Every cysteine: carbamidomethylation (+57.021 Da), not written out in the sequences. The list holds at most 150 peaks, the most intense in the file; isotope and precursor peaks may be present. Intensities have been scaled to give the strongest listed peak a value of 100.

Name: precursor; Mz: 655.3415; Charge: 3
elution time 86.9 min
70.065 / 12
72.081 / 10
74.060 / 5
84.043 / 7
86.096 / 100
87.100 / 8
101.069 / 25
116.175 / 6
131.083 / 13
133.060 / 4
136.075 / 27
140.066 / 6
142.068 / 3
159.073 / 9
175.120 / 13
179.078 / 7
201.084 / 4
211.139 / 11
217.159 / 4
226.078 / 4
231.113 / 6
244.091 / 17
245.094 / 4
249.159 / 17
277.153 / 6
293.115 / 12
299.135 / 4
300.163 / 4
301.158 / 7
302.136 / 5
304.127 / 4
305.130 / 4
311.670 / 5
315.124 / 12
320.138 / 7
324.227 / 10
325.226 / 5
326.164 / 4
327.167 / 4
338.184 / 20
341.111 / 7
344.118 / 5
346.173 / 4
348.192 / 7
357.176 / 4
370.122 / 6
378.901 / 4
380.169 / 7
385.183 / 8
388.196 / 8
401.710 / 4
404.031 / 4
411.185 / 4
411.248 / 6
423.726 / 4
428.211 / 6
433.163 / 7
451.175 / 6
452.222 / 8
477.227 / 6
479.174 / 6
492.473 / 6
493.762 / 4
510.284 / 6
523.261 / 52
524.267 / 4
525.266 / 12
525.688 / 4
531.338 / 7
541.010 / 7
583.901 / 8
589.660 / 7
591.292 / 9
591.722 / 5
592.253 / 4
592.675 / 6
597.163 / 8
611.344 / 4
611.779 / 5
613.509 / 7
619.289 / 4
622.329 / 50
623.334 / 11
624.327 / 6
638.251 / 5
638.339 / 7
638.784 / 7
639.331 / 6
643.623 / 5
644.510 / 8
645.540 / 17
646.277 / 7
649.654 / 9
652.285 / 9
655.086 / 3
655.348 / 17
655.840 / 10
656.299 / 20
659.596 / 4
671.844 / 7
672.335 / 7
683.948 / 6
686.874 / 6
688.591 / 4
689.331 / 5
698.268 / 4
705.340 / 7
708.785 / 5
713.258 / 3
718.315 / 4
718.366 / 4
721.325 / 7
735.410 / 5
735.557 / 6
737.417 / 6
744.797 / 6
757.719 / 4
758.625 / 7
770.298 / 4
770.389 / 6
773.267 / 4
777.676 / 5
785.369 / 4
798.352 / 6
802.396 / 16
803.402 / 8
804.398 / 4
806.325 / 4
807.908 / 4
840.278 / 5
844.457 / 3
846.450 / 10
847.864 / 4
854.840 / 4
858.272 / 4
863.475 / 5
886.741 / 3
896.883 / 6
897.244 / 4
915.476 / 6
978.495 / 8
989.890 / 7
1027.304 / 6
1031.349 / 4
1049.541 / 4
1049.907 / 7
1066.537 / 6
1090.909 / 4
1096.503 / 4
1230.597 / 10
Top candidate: IYAEDPLLADQLVANYR (confident)
Precursor error: -1.2 ppm | Matched intensity: 44% | Backbone bonds with an ion: 14 of 16 | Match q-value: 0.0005 | Taxon: Haloferax mediterranei | Observed mass: 1963.003 Da
Peak identities: 175.12 = y1, 338.18 = y2, 452.22 = y3, 523.26 = y4, 622.33 = y5, 311.67 = y5++, 735.41 = y6, 863.48 = y7, 978.50 = y8, 1049.54 = y9, 525.27 = y9++, 686.87 = y12++, 277.15 = b2, 348.19 = b3, 477.23 = b4, 592.25 = b5, 802.40 = b7, 915.48 = b8, 846.45 = y7-NH3, 423.73 = y7-NH3++, 249.16 = a2, 649.65 = prec-NH3+++, 244.09 = internal DQ, 324.23 = internal PLL, 357.18 = internal DQL, 428.21 = internal LADQ, 479.17 = internal YAED, 70.07 = immonium P, 72.08 = immonium V, 84.04 = immonium E-H2O, 86.10 = immonium L/I, 101.07 = immonium Q, 136.08 = immonium Y, 87.10 = immonium L/I 13C, 245.09 = internal DQ 13C, 524.27 = y4 13C, 623.33 = y5 13C, 803.40 = b7 13C

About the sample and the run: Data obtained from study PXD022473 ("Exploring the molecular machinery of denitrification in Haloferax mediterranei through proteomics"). This sample is of Haloferax mediterranei ATCC 33500 origin. Conditions of this sample: strain: R-4 (ATCC 33500); material: membrane fraction (detergent micelles); genotype: wild type; treatment: anaerobic with 50 mM nitrate (denitrifying); time: 6 days anaerobic incubation; medium: 20% salt water with 0.5% yeast extract; extract: Triton X-100 solubilised membrane proteins; method: reversed-phase peptide LC, positive ESI QTOF, Auto MS/MS. enzyme=trypsin. Note that fragmentation was by CID.